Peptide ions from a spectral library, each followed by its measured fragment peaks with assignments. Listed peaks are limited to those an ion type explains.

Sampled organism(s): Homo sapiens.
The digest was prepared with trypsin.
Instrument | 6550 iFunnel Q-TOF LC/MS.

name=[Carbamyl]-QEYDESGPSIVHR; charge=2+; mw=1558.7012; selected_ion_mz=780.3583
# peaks
(172.0696 | 267) b1
(175.1166 | 473) y1
(301.1139 | 233) b2
(411.2434 | 251) y3
(630.3022 | 740) y11^2
(708.2438 | 581) b5
(708.4114 | 445) y6
(765.4282 | 628) y7
(771.8445 | 757) p-NH3^2
(772.3475 | 907) p-NH3^2 13C
(772.8534 | 999) p-NH3^2 13C2
(778.2424 | 287) b6-NH3
(795.2830 | 202) b6
(852.4709 | 216) y8
(1096.5369 | 254) y10
(1259.5962 | 474) y11
(1385.6066 | 198) b12
(1388.6503 | 474) y12
$$$$
Reliability: 0.90